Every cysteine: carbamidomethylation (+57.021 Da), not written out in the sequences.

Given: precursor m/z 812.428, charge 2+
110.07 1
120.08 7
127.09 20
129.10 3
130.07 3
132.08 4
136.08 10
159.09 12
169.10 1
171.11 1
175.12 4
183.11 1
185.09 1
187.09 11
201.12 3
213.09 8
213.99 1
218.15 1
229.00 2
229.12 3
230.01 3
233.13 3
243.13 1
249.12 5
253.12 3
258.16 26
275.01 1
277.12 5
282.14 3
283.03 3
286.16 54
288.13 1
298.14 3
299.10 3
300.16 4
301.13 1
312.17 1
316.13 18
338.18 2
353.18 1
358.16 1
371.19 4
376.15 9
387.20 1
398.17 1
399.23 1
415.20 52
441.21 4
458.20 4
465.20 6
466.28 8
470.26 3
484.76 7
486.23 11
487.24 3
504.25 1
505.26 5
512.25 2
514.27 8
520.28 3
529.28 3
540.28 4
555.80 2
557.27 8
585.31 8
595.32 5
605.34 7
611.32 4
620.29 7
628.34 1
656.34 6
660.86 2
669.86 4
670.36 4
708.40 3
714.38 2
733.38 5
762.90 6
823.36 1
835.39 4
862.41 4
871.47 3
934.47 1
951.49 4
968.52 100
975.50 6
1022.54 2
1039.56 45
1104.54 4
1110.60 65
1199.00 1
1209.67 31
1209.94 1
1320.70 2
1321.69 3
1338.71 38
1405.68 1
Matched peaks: 175.12 -> y1, 338.18 -> y2, 466.28 -> y3, 595.32 -> y4, 708.40 -> y5, 871.47 -> y6, 968.52 -> y7, 484.76 -> y7(2+), 1039.56 -> y8, 520.28 -> y8(2+), 1110.60 -> y9, 555.80 -> y9(2+), 1209.67 -> y10, 605.34 -> y10(2+), 1338.71 -> y11, 669.86 -> y11(2+), 762.90 -> y12(2+), 286.16 -> b2, 415.20 -> b3, 514.27 -> b4, 585.31 -> b5, 656.34 -> b6, 951.49 -> y7-NH3, 1022.54 -> y8-NH3, 1320.70 -> y11-H2O, 1321.69 -> y11-NH3, 660.86 -> y11-H2O(2+), 258.16 -> a2, 387.20 -> a3, 628.34 -> a6, 169.10 -> AP internal, 171.11 -> VA internal, 201.12 -> EV-CO internal, 229.12 -> EV internal, 243.13 -> IE internal, 282.14 -> EVA-H2O internal, 288.13 -> WE-CO internal, 300.16 -> EVA internal, 316.13 -> WE internal, 371.19 -> EVAA internal, 136.08 -> imm(Y), 159.09 -> imm(W), 670.36 -> y11(2+) isotope
Best match: VWEVAAPYIEKYR (0.99)
PTMs: none
Theoretical neutral mass: 1622.8457 Da
Backbone bonds with an ion: 12 of 12

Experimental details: The sample under study is from Homo sapiens. The protein sample was treated with trypsin for digestion. The method of fragmentation was HCD.